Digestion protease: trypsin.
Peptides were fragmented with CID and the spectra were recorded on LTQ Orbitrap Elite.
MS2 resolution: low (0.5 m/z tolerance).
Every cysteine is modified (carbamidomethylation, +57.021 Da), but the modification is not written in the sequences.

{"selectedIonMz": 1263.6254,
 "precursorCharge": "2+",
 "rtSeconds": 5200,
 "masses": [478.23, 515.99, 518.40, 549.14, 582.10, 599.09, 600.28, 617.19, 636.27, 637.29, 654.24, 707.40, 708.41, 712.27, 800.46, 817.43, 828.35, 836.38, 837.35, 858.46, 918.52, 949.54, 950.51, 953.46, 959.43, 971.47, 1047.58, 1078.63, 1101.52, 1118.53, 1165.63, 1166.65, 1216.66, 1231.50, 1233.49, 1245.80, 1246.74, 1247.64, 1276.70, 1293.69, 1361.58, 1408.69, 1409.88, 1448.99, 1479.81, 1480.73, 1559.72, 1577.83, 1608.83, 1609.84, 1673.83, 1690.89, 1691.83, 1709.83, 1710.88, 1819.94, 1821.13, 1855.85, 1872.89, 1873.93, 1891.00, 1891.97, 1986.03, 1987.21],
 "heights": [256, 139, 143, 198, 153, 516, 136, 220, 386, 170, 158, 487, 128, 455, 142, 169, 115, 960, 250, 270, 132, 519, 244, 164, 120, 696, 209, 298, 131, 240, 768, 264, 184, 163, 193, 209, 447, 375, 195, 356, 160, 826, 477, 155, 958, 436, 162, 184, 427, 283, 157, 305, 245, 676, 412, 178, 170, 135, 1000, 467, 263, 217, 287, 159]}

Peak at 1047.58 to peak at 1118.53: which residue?
A gap of 70.95 fits alanine (A), residue mass 71.04.

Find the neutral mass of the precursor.
Using (m/z − 1.00728) × 2, the mass is 2525.236 Da.

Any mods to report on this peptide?
No, nothing to report.

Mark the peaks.
y4 478.23 | y6 636.27 | y6 isotope 637.29 | y7 707.40 | y7 isotope 708.41 | b7-NH3 800.46 | b7 817.43 | y8 836.38 | y8 isotope 837.35 | b8 918.52 | y9 949.54 | y9 isotope 950.51 | b9 1047.58 | y10 1078.63 | b10-NH3 1101.52 | b10 1118.53 | y11 1165.63 | y11 isotope 1166.65 | b11-NH3 1216.66 | b11 1233.49 | y12-NH3 1276.70 | y12 1293.69 | b12 1361.58 | y13 1408.69 | y13 isotope 1409.88 | y14 1479.81 | y14 isotope 1480.73 | b14-H2O 1559.72 | b14 1577.83 | y15 1608.83 | y15 isotope 1609.84 | b15-NH3 1673.83 | b15 1690.89 | y16 1709.83 | y16 isotope 1710.88 | b16 1819.94 | b16 isotope 1821.13 | y17-NH3 1855.85 | y17 1872.89 | y17 isotope 1873.93 | b17 1891.00 | b17 isotope 1891.97 | y18 1986.03 | y18 isotope 1987.21

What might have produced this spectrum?
LENIAIYTEADQSEIEASAFVGR (99%)

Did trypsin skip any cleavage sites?
Count: 0.

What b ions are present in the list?
b7, b8, b9, b10, b11, b12, b14, b15, b16 and b17.

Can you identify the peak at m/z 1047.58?
Ion b9 is the peak at m/z 1047.58: the first 9 residues (LENIAIYTE), charge 1+.